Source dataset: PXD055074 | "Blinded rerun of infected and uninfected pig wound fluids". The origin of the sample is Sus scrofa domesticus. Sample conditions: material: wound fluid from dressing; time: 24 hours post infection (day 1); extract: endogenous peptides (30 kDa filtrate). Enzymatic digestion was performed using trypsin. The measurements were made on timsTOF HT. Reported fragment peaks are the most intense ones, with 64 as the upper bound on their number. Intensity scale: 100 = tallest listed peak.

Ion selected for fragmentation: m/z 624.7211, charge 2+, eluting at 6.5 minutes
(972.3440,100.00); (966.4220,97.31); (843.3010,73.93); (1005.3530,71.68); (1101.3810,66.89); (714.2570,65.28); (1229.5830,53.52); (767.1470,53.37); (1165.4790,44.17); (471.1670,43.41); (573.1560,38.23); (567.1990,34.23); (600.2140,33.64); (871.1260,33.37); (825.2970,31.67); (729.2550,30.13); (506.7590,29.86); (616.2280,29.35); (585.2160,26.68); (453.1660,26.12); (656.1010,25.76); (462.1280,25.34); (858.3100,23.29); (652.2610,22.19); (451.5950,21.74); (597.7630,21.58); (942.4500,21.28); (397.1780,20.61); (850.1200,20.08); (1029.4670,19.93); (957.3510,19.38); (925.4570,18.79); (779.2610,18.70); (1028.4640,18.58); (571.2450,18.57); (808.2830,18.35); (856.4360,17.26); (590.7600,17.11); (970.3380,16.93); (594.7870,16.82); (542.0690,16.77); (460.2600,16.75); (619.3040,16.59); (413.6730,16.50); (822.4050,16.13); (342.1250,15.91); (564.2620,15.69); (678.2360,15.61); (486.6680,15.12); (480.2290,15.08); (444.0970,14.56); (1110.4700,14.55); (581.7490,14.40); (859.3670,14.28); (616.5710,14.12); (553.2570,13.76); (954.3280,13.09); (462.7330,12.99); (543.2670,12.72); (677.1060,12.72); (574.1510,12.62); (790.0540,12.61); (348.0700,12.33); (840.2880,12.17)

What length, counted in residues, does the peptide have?
10 residues long.

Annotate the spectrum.
| m/z | ion |
|---|---|
| 779.2610 | y6 |
| 1005.3530 | y8 +PE |
| 585.2160 | b5 |
| 714.2570 | b6 +E |
| 843.3010 | b7 +E |
| 972.3440 | b8 +E |
| 1101.3810 | b9 +E |
| 453.1660 | b4-NH3 |
| 825.2970 | b7-H2O |
| 954.3280 | b8-H2O |
| 600.2140 | int. PEDEE |
| 729.2550 | int. PEDEEE |

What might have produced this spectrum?
* NEPEDEEEEE (99%)

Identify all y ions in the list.
y6 and y8.

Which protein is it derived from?
High mobility group protein B2 (HMGB2, P17741), residues 185 to 194 (not unique: other genes encoding it, 1).